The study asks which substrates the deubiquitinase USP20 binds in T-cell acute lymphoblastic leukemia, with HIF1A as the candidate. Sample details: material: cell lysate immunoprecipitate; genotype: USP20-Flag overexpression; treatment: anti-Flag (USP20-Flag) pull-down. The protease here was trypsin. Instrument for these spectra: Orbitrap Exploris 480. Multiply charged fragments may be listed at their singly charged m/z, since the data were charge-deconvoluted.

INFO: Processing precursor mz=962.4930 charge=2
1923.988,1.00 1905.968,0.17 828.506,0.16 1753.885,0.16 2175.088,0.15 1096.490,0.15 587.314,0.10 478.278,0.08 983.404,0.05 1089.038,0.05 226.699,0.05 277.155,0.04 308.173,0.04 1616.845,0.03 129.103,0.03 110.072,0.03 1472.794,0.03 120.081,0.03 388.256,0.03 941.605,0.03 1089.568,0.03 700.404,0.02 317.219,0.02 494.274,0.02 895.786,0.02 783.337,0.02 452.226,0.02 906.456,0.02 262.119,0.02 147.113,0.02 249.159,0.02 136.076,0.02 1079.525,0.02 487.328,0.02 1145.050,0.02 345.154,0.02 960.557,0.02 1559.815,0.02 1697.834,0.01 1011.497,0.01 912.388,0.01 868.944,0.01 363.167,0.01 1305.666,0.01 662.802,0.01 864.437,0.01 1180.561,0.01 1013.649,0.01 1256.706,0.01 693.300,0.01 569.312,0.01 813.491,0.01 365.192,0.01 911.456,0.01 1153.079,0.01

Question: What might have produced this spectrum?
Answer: LGHGSSEDEAIPMLVAGLK (near certain, 99%)

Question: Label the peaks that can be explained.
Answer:
- 147.113: y1
- 317.219: y3
- 388.256: y4
- 487.328: y5
- 828.506: y8
- 1256.706: y12
- 1472.794: y14
- 1559.815: y15
- 1616.845: y16
- 1753.885: y17
- 308.173: b3
- 365.192: b4
- 452.226: b5
- 783.337: b8
- 983.404: b10
- 1096.490: b11
- 662.802: b13++
- 129.103: y1-H2O
- 868.944: y17-NH3++
- 1923.988: p
- 569.312: internal PMLVAG
- 110.072: immonium H

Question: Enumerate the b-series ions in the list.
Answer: b3, b4, b5, b8, b10, b11 and b13.

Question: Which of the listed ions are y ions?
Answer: y1, y3, y4, y5, y8, y12, y14, y15, y16 and y17.

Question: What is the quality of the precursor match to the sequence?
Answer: The theoretical m/z is 962.4959, which gives an error of -3.0 ppm.